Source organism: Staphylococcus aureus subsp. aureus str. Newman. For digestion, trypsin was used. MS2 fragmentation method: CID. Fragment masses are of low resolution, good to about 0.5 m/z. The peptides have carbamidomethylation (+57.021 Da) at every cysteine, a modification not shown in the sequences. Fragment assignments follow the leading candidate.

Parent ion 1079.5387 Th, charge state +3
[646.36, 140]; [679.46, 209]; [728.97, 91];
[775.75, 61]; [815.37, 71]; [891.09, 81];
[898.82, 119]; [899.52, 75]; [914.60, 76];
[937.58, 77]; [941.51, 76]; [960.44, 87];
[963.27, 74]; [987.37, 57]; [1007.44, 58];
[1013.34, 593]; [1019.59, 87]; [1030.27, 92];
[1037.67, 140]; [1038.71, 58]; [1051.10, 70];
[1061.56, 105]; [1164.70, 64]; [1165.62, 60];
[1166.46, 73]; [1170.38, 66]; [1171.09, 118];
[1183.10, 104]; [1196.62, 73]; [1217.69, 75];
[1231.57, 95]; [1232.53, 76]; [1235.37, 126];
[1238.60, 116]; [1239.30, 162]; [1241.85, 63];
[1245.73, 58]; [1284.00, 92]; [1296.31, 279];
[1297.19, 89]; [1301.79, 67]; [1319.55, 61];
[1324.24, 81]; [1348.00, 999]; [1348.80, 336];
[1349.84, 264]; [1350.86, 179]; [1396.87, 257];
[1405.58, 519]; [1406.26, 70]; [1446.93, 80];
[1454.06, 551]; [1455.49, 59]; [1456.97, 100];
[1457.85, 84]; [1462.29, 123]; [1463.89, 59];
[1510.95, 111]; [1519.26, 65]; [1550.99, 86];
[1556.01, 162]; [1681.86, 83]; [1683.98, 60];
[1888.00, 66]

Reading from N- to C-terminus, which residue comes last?
K, that is, lysine.

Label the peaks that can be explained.
646.36 (y6), 1037.67 (y9 +FED), 1349.84 (y12 +PSK), 1463.89 (y13 +N), 1550.99 (y14 +S), 1681.86 (y15 +M), 891.09 (y16²⁺ +V), 1061.56 (y19²⁺ +ELV), 1348.00 (y24²⁺), 1405.58 (y25²⁺ +D), 937.58 (y25³⁺), 679.46 (b12²⁺), 1456.97 (b13 +V), 728.97 (b13²⁺), 1556.01 (b14 +V), 1888.00 (b17 +MSN), 1238.60 (b22²⁺), 1296.31 (b23²⁺ +D), 1454.06 (b26²⁺ +AED), 1019.59 (y9-H2O), 1038.71 (y9+i), 1350.86 (y12+i), 1457.85 (b13+i)

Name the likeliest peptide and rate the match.
SINIDPEKFAELVVMSNPSKFEDAEDIAK (confidence 99%)